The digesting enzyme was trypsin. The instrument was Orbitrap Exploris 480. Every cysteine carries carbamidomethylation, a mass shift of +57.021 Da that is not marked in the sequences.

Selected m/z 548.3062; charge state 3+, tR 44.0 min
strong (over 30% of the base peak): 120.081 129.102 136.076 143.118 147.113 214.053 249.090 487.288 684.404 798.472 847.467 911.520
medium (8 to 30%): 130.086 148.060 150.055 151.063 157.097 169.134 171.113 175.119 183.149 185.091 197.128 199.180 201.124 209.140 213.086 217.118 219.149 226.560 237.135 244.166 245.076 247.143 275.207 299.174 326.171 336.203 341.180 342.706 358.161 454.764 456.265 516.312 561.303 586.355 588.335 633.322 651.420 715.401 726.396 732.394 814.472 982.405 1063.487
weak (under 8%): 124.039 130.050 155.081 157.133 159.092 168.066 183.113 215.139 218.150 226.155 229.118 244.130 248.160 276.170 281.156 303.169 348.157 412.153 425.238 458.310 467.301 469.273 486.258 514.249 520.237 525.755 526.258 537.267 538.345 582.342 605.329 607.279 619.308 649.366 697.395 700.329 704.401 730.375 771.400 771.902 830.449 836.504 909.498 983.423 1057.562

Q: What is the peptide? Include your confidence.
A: FKDEIVPVEVPDKK [confident]

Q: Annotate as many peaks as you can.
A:
147.113 y1
275.207 y2
487.288 y4
586.355 y5
715.401 y6
814.472 y7
911.520 y8
456.265 y8^2
276.170 b2
520.237 b4
633.322 b5
732.394 b6
1057.562 b9
129.102 y1-18
130.086 y1-17
469.273 y4-18
697.395 y6-18
605.329 a5
704.401 a6
326.171 PVE internal
341.180 PDK internal
358.161 DEI internal
425.238 VPVE internal
486.258 KDEI internal
120.081 immonium F
Likely co-fragmented peptide: FVVHVPEHYTSMAK (3+), giving y2 218.150, b2 247.143, y5 537.267, b5 582.342, y6 700.329, y9 1063.487